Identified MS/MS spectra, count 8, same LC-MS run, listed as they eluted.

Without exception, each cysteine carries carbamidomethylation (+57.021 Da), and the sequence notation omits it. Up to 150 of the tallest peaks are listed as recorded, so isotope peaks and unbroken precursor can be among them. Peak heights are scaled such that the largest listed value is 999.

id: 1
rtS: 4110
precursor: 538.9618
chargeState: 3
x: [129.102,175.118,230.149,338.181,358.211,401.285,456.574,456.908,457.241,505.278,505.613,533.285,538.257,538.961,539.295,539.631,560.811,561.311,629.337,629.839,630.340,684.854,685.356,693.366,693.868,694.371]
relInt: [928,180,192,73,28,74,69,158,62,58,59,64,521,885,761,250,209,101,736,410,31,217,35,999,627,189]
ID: TKQHAFTREDLLR
Conf.: 90%
PTMs: none
Intensity explained: 77%
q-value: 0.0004
Organism: Pseudomonas putida
Matched peaks: 175.118 y1, 230.149 b2, 358.211 b3, 401.285 y3, 505.278 y12(3+), 505.613 y12(3+) M+1, 533.285 precursor-17(3+), 538.961 precursor(3+), 539.295 precursor(3+) M+1, 539.631 precursor(3+) M+2, 560.811 y9(2+), 561.311 y9(2+) M+1, 629.337 y10(2+), 629.839 y10(2+) M+1, 630.340 y10(2+) M+2, 684.854 y11-17(2+), 685.356 y11-17(2+) M+1, 693.366 y11(2+), 693.868 y11(2+) M+1, 694.371 y11(2+) M+2

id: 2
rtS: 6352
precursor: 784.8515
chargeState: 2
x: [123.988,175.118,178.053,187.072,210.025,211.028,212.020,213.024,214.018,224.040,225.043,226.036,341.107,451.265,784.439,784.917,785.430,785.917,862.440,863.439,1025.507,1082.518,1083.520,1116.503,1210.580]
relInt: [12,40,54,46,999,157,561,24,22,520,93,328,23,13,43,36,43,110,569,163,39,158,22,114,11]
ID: GDGEQGYPQADYLR
Conf.: 90%
PTMs: none
Intensity explained: 25%
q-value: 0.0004
Organism: Pseudomonas putida
Matched peaks: 175.118 y1, 341.107 b4-18, 451.265 y3, 862.440 y7, 863.439 y7 M+1, 1025.507 y8, 1082.518 y9, 1083.520 y9 M+1, 1210.580 y10

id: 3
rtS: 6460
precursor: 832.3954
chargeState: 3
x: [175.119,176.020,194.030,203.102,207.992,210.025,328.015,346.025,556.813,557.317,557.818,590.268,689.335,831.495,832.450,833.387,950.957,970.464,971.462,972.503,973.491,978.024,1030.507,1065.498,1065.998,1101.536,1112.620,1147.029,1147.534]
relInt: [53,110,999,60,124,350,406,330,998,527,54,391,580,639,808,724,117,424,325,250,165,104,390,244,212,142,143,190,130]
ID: TTYTQQNRTDGQAGGNIVGGWDR
Conf.: 90%
PTMs: none
Intensity explained: 27%
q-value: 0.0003
Organism: Pseudomonas putida
Matched peaks: 175.119 y1, 203.102 b2, 590.268 y5, 689.335 y6, 950.957 y18(2+), 973.491 y9, 1030.507 y10, 1065.498 y20(2+), 1065.998 y20(2+) M+1, 1101.536 y11, 1147.029 y21(2+), 1147.534 y21(2+) M+1

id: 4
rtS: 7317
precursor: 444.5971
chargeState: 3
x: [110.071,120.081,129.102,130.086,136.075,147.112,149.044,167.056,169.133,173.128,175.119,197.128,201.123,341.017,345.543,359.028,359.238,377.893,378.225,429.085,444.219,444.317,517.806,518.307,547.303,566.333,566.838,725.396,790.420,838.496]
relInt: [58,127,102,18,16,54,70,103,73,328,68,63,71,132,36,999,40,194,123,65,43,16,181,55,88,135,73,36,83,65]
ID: SLPPVLTQHIAR
Conf.: 99%
PTMs: none
Intensity explained: 40%
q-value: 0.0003
Organism: Pseudomonas putida
Matched peaks: 110.071 immonium H, 173.128 a2, 175.119 y1, 201.123 b2, 345.543 y9(3+), 359.238 y3, 377.893 y10(3+), 378.225 y10(3+) M+1, 517.806 y9(2+), 518.307 y9(2+) M+1, 566.333 y10(2+), 566.838 y10(2+) M+1, 725.396 y6

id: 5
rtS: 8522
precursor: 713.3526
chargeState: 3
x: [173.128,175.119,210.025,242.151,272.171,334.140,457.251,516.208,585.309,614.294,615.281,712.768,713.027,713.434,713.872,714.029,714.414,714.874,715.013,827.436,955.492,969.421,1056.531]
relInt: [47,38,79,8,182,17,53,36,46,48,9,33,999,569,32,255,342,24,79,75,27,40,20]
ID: VIHCMAEQLTQLEQGQPR
Conf.: 90%
PTMs: only the fixed ones
Intensity explained: 16%
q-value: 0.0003
Organism: Pseudomonas putida
Matched peaks: 175.119 y1, 242.151 internal-QL, 272.171 y2, 457.251 y4, 585.309 y5, 827.436 y7, 955.492 y8, 969.421 b8, 1056.531 y9

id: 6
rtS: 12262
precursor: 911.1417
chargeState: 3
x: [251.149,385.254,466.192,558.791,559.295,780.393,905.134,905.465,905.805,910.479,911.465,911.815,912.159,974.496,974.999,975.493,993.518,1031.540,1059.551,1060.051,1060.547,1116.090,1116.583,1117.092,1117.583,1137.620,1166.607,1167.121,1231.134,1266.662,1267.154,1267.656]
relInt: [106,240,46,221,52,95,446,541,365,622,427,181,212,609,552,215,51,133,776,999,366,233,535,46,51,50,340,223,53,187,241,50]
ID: QAAETLGIGFTVLAQDPAERYDLPR
Conf.: 90%
PTMs: none
Intensity explained: 76%
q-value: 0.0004
Organism: Pseudomonas putida
Matched peaks: 385.254 y3, 558.791 y9(2+), 559.295 y9(2+) M+1, 905.134 precursor-18(3+), 905.465 precursor-18(3+) M+1, 905.805 precursor-18(3+) M+2, 974.496 y17(2+), 974.999 y17(2+) M+1, 975.493 y17(2+) M+2, 1059.551 y19(2+), 1060.051 y19(2+) M+1, 1060.547 y19(2+) M+2, 1116.090 y20(2+), 1116.583 y9, 1117.583 y9 M+1, 1166.607 y21(2+), 1231.134 y22(2+), 1266.662 y23(2+), 1267.154 y23(2+) M+1, 1267.656 y23(2+) M+2

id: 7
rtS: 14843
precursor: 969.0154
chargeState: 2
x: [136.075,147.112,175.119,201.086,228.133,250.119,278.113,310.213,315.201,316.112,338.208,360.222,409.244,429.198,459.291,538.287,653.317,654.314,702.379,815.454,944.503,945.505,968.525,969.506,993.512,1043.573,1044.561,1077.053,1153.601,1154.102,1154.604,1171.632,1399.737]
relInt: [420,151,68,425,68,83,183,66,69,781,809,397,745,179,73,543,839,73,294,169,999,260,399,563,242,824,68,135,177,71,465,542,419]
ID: [Gln->pyro-Glu]-QLIAEDLQVELDQVNVK
Conf.: 99%
PTMs: cyclisation to pyroglutamate on the N-terminus
Intensity explained: 82%
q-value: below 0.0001
Organism: Pseudomonas putida
Matched peaks: 147.112 y1, 201.086 internal-AE, 228.133 internal-QV, 310.213 a3, 316.112 internal-AED, 338.208 b3, 360.222 y3, 409.244 b4, 429.198 internal-IAED, 459.291 y4, 538.287 b5, 653.317 b6, 654.314 b6 M+1, 702.379 y6, 815.454 y7, 944.503 y8, 945.505 y8 M+1, 993.512 b9, 1043.573 y9, 1153.601 y10-18, 1154.604 y10-17, 1171.632 y10, 1399.737 y12

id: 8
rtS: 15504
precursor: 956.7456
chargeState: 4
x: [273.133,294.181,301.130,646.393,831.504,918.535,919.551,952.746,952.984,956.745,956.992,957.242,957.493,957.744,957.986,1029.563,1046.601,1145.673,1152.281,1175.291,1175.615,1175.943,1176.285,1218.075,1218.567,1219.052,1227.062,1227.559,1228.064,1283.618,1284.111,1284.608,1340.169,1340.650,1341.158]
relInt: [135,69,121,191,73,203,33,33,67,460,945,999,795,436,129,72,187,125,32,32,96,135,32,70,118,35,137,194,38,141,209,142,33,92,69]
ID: NWACYDKIVETLTRLEDDETLLVQSGKPVGVFK
Conf.: 90%
PTMs: only the fixed ones
Intensity explained: 86%
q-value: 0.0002
Organism: Pseudomonas putida
Matched peaks: 273.133 a2, 294.181 y2, 301.130 b2, 646.393 y6, 831.504 y8, 918.535 y9, 956.745 precursor(4+), 956.992 precursor(4+) M+1, 957.242 precursor(4+) M+2, 957.493 precursor(4+) M+3, 1029.563 y10-17, 1046.601 y10, 1145.673 y11, 1175.291 y31(3+), 1175.615 y31(3+) M+1, 1175.943 y31(3+) M+2, 1176.285 y31(3+) M+3, 1218.075 b20-18(2+), 1218.567 b20-17(2+), 1227.062 b20(2+), 1227.559 b20(2+) M+1, 1228.064 b20(2+) M+2, 1283.618 b21(2+), 1284.111 b21(2+) M+1, 1284.608 b21(2+) M+2, 1340.169 b22(2+)

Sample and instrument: Origin (species): Pseudomonas putida KT2440. Recorded for this sample: strain: PaW85 (KT2440 isogenic); material: whole cells; genotype: truA deletion; medium: M9 glucose + casamino acids; time: mid-log phase. Protein digestion was performed with trypsin. For these measurements the instrument was LTQ Orbitrap XL.